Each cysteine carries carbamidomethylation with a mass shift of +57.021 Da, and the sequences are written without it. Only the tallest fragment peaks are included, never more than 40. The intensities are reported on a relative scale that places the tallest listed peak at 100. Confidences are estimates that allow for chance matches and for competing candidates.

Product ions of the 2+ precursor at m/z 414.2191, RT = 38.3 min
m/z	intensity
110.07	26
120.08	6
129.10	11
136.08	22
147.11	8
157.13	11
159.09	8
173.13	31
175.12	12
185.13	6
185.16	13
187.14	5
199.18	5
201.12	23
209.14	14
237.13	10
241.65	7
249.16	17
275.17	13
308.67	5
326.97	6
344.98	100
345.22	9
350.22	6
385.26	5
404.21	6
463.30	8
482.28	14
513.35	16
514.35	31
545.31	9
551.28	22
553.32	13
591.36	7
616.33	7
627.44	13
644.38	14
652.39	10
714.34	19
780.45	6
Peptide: IYFEGAK, probability 0.99
Theoretical neutral mass: 826.4225 Da | Precursor error: +1.4 ppm | Bond coverage: 5 of 6 | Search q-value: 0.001 | Taxon: Phaffia rhodozyma | Measured neutral mass: 826.424 Da
Marked peaks:
m/z 147.11: y(1)
m/z 275.17: y(3)
m/z 404.21: y(4)
m/z 551.28: y(5)
m/z 714.34: y(6)
m/z 129.10: y(1)-H2O
m/z 201.12: y(2)-NH3
m/z 249.16: a(2)
m/z 120.08: immonium F
m/z 136.08: immonium Y

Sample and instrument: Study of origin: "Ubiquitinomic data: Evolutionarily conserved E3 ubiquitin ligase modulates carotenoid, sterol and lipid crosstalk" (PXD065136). The material is from Phaffia rhodozyma. Conditions of this sample: strain: CBS 6938; genotype: wild type; material: cells; time: 12 h culture; extract: K-ε-GG ubiquitin remnant peptide enrichment. The proteins underwent trypsin digestion. MS instrument: Q Exactive HF-X | fragmentation: HCD.